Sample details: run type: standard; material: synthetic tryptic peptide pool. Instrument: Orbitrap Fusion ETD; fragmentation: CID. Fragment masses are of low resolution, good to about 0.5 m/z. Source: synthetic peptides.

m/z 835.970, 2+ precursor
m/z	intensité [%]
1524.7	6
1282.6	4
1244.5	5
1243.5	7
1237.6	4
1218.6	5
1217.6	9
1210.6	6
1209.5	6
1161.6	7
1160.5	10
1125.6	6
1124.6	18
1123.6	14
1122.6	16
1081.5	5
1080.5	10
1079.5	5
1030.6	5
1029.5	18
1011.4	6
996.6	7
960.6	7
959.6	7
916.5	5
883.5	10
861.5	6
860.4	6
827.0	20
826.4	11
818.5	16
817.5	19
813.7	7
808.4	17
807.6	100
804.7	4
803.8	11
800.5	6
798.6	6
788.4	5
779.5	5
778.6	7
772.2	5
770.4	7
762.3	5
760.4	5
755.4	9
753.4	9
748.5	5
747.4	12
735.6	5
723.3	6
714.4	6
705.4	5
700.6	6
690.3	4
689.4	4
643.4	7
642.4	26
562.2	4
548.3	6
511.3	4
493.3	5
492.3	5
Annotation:
- 642.4: y6
- 755.4: y7 +L
- 883.5: y8 +Q
- 996.6: y9 +L
- 1124.6: y11 +GA
- 1237.6: y12 +L
- 788.4: b9
- 916.5: b10 +Q
- 1029.5: b11 +L
- 1282.6: b14 +PGV
- 753.4: y16-H2O++
- 770.4: b9-H2O
- 1011.4: b11-H2O
- 760.4: a9
- 827.0: p-H2O++
- 643.4: y6 isotope
- 1030.6: b11 isotope
- 1125.6: y11 isotope
Proposed peptides:
  M[Oxidation]SAGALGALQLPGVLTR | 99%
Mods: oxidation on M1
Molecular formula: C72H127N21O22S
Calculated monoisotopic mass: 1669.9185 Da
Cleavages seen: 7 of 16
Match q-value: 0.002
Neutral mass: 1669.925 Da
Order not fixed by the main ion series: M1-A5, G7-A8, P12-V14, L15-R17